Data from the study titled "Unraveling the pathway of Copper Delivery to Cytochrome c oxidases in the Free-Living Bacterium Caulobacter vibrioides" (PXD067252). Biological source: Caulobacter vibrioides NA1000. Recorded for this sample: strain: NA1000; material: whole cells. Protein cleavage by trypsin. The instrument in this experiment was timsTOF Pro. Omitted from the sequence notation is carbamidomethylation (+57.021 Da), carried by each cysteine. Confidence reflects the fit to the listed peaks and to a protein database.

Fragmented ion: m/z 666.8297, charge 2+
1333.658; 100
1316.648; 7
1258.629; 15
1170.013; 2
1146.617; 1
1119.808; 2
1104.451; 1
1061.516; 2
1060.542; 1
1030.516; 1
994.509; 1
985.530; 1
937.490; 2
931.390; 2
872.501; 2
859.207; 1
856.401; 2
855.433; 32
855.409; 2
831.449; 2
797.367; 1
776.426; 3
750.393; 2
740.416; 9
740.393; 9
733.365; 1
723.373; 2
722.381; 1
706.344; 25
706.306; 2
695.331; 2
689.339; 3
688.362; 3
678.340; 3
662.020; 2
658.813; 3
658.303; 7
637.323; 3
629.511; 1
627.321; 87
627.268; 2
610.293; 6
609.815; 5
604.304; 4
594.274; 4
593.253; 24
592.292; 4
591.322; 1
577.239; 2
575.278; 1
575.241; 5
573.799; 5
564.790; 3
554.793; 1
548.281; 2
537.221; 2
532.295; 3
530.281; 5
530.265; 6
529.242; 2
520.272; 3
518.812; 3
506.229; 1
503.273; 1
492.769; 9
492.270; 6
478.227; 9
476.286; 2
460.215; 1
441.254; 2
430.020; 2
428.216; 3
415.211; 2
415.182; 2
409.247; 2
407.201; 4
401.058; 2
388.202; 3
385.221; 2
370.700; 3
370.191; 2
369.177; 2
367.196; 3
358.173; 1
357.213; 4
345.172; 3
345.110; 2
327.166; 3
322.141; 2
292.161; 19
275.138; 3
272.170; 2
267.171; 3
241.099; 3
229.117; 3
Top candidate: DAYKDLPGSNPR, confident
Error: -1.6 ppm
Share of listed intensity explained: 44%
Cleavages seen: 7 of 11
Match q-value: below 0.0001
Organism: Caulobacter vibrioides
Precursor neutral mass: 1331.645 Da
Residues whose order the peaks leave open: D1-A2, G8-N10, P11-R12
What each peak is: 627.321 (y6), 855.433 (y8), 706.344 (b6), 593.253 (b5), 478.227 (b4), 740.416 (y7), 530.265 (y5), 610.293 (y6-NH3), 492.270 (y9²⁺), 573.799 (y10²⁺), 575.241 (b5-H2O), 357.213 (int(KDL)), 678.340 (a6), 229.117 (int(DL)), 520.272 (int(YKDL)), 370.700 (y7²⁺), 428.216 (y8²⁺), 564.790 (y10-H2O²⁺), 723.373 (y7-NH3), 322.141 (a3), 272.170 (y2), 722.381 (y7-H2O), 460.215 (b4-H2O)